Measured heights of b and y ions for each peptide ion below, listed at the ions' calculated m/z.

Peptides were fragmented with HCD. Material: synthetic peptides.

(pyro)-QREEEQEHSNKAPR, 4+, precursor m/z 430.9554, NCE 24
(136.589,4) y2++
(172.108,21) y3++
(175.119,9) y1
(236.156,4) y4++
(268.140,4) b2
(270.484,6) y7+++
(272.172,100) y2
(328.138,5) b5++
(336.693,5) y6++
(343.209,33) y3
(356.184,7) y9+++
(392.167,3) b6++
(397.183,8) b3
(399.199,6) y10+++
(405.222,27) y7++
(469.744,45) y8++
(471.304,2) y4
(483.883,55) b12+++
(516.234,6) b13+++
(526.226,35) b4
(533.773,26) y9++
(568.734,3) b9++
(598.294,6) y10++
(625.755,18) b10++
(655.268,26) b5
(689.803,26) b11++
(783.327,6) b6
(912.369,4) b7

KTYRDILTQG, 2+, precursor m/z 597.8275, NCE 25
(204.098,43) y2
(230.150,4) b2
(305.146,46) y3
(332.674,3) b5++
(393.213,2) b3
(418.230,8) y4
(445.758,16) b7++
(496.282,35) b8++
(531.314,4) y5
(533.780,3) y9++
(549.314,3) b4
(560.311,100) b9++
(777.425,18) b6
(802.442,6) y7
(890.509,67) b7
(965.505,12) y8
(991.557,43) b8
(1066.553,31) y9

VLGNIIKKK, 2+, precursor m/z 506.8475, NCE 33
(147.113,14) y1
(213.160,26) b2
(270.181,5) b3
(275.208,14) y2
(372.261,3) y6++
(384.224,7) b4
(400.771,19) y7++
(403.303,19) y3
(457.313,39) y8++
(497.308,6) b5
(516.387,19) y4
(610.392,1) b6
(629.471,10) y5
(743.514,9) y6
(800.535,100) y7
(866.582,2) b8
(913.619,23) y8

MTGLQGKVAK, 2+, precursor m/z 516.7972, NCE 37
(147.113,36) y1
(218.150,32) y2
(233.095,38) b2
(290.117,25) b3
(315.700,9) y6++
(317.218,18) y3
(372.242,5) y7++
(400.753,20) y8++
(403.201,3) b4
(445.313,14) y4
(451.277,36) y9++
(502.335,60) y5
(531.260,3) b5
(630.393,48) y6
(716.376,3) b7
(743.477,15) y7
(800.499,100) y8
(815.444,10) b8
(886.482,4) b9
(901.547,48) y9

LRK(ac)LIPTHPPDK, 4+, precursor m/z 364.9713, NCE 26
(147.113,14) y1
(220.653,17) b3++
(228.626,8) y4++
(262.140,4) y2
(264.473,8) y7+++
(270.192,9) b2
(277.195,11) b4++
(297.156,12) y5++
(333.737,1) b5++
(347.680,7) y6++
(359.193,16) y3
(396.206,80) y7++
(440.298,49) b3
(452.748,4) y8++
(456.245,89) y4
(553.382,100) b4
(593.304,21) y5
(666.466,5) b5
(694.352,14) y6
(791.405,4) y7

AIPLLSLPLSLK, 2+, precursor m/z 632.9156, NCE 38
(147.113,11) y1
(185.128,7) b2
(260.197,7) y2
(282.181,8) b3
(347.229,22) y3
(395.265,7) b4
(460.313,3) y4
(540.855,7) y10++
(557.366,100) y5
(670.450,21) y6
(757.482,53) y7
(870.566,69) y8
(983.650,25) y9
(1080.703,12) y10

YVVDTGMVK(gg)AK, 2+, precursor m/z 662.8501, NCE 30
(147.113,14) y1
(218.150,15) y2
(263.139,86) b2
(362.207,6) b3
(424.737,4) y7++
(460.288,24) y3
(477.234,5) b4
(482.250,3) y8++
(531.784,7) y9++
(559.356,13) y4
(635.304,2) b6
(690.397,8) y5
(747.418,38) y6
(766.344,2) b7
(848.466,42) y7
(865.412,7) b8
(963.493,67) y8
(1062.561,100) y9
(1107.550,2) b9
(1161.630,3) y10

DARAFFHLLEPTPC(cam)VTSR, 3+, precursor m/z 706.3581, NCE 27
(360.179,11) y6++
(423.206,59) b7++
(459.229,15) y8++
(479.748,62) b8++
(536.290,37) b9++
(600.812,100) b10++
(636.834,1) y11++
(649.338,4) b11++
(699.862,6) b12++
(705.364,1) y12++
(708.346,11) b6
(719.350,23) y6
(820.398,4) y7
(845.405,15) b7
(917.451,92) y8
(958.489,4) b8
(1046.494,27) y9
(1071.573,4) b9
(1159.578,23) y10
(1200.616,11) b10
(1272.662,3) y11

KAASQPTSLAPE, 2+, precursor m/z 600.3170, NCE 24
(245.113,100) y2
(316.150,7) y3
(442.745,1) b9++
(478.264,3) b10++
(486.267,3) b5
(526.790,1) b11++
(714.367,3) y7
(771.400,2) b8
(884.484,8) b9
(955.521,66) b10

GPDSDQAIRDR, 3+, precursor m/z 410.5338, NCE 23
(155.081,9) b2
(175.119,2) y1
(270.108,5) b3
(379.717,9) y6++
(437.230,7) y7++
(480.746,30) y8++
(538.260,100) y9++
(586.786,2) y10++

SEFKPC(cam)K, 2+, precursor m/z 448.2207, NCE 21
(147.113,13) y1
(217.082,69) b2
(307.143,2) y2
(340.183,63) y5++
(364.150,10) b3
(404.196,53) y3
(404.705,10) y6++
(532.291,19) y4
(679.360,100) y5
(749.329,10) b6
(808.402,3) y6

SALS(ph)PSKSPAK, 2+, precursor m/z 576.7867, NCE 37
(147.113,86) y1
(159.076,58) b2
(218.150,25) y2
(272.160,8) b3
(315.203,78) y3
(357.711,10) y7++
(402.235,54) y4
(530.330,10) y5
(617.362,22) y6
(714.414,100) y7
(838.371,7) b8
(881.413,8) y8
(1006.461,7) b10